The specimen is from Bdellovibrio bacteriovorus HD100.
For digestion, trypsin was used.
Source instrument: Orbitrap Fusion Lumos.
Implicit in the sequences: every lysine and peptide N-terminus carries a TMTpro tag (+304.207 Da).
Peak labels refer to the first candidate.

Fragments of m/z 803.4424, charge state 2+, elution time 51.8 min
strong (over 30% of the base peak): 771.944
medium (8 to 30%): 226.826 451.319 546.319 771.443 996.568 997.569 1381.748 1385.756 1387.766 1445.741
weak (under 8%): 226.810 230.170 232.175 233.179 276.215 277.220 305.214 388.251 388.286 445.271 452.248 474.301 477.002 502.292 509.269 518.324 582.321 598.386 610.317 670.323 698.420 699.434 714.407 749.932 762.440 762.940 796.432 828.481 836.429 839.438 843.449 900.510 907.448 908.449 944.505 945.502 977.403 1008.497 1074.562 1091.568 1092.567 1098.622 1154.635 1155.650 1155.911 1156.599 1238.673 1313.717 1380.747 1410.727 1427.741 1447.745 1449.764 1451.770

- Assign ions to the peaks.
  305.214 → intact tag
445.271 → b(2)-CH4SO+
451.319 → y(1)+
452.248 → b(1)+
509.269 → b(2)+
546.319 → b(3)-CH4SO+
582.321 → a(3)+
598.386 → y(2)+
610.317 → b(3)+
699.434 → y(3)+
714.407 → b(5)-CH4SO+
771.443 → precursor-CH4SO++
828.481 → y(4)+
843.449 → b(6)-CH4SO+
907.448 → b(6)+
996.568 → y(6)+
1008.497 → b(7)+
1091.568 → b(8)-CH4SO+
1092.567 → b(8)-CH4SO+ iso1
1154.635 → y(8)+

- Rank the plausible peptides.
  M(ox)GTPAETFK
Confidence in the match: 99%
Could also be: none in contention

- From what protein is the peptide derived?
  ABC-type Dipeptide transport protein, periplasmic (dppA, Q6MQU9), residues 519 to 527.

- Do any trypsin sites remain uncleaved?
  No missed cleavages.

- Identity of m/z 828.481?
  The ion at m/z 828.481 is y(4)+, corresponding to the last 4 residues (ETFK), charge 1+.

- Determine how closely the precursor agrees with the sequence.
  Since the calculated m/z is 803.4437, the error works out to -1.7 ppm.